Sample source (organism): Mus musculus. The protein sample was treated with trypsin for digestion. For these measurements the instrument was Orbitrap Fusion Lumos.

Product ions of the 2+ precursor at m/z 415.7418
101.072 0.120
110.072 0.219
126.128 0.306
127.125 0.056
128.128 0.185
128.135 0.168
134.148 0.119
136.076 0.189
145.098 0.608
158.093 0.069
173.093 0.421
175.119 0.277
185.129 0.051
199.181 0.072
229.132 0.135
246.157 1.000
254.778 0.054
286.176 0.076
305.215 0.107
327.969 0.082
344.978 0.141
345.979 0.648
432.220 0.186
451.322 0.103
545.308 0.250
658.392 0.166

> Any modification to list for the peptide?
No, there is none to report.

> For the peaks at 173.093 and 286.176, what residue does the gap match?
The difference is 113.083, which corresponds to leucine or isoleucine (L/I), residue mass 113.084.

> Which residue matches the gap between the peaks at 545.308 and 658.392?
The gap is 113.084, which matches leucine or isoleucine (L/I), residue mass 113.084.

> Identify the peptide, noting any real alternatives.
#1 TALLADAR - confident, 98%

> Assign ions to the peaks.
175.119 = y1, 246.157 = y2, 432.220 = y4, 545.308 = y5, 658.392 = y6, 173.093 = b2, 286.176 = b3, 158.093 = y1-NH3, 229.132 = y2-NH3, 145.098 = a2, 185.129 = int(AL)

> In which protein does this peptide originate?
Janus kinase and microtubule-interacting protein 1 (Jakmip1, Q8BVL9), residues 130 to 137.

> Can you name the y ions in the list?
y1, y2, y4, y5 and y6.